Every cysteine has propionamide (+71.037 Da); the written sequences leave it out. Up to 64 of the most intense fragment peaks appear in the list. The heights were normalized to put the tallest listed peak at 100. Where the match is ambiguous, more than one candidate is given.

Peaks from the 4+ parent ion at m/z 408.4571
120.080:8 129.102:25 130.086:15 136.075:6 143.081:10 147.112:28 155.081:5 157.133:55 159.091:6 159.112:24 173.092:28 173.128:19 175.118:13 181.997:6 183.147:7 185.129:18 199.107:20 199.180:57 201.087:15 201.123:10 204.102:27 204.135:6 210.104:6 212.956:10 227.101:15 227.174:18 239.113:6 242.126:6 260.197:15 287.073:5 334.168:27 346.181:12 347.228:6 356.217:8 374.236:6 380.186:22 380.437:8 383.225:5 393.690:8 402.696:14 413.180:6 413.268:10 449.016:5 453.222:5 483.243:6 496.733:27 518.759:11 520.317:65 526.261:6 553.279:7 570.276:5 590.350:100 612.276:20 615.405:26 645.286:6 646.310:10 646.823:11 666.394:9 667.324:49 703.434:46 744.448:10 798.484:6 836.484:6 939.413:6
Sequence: LPEWLSTHPSHGNR
Probability: 99%
Molecular formula: C72H107N23O21 | Calculated monoisotopic mass: 1629.8012 Da | Mass error: -1.2 ppm | Backbone bonds with an ion: 11 of 13 | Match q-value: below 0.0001 | Taxon: Bos taurus | Residues the ladder does not order: P2-E3, G12-N13
Fragment matches: 175.118 is y1, 346.181 is y3, 483.243 is y4, 242.126 is y4(2+), 570.276 is y5, 667.324 is y6, 334.168 is y6(2+), 402.696 is y7(2+), 453.222 is y8(2+), 496.733 is y9(2+), 553.279 is y10(2+), 646.310 is y11(2+), 380.186 is y13(4+), 526.261 is b4, 393.690 is y7-18(2+), 183.147 is a2, 159.091 is Imm-W, 380.437 is y13(4+) M+1

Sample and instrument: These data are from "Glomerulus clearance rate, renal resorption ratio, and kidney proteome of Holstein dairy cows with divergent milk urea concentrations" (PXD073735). The biological source of the sample is Bos taurus. Experimental condition: strain: German Holstein; material: kidney cortex and medulla; medium: total mixed ration, 15% crude protein. Cleavage enzyme: trypsin. Instrument = Q Exactive HF.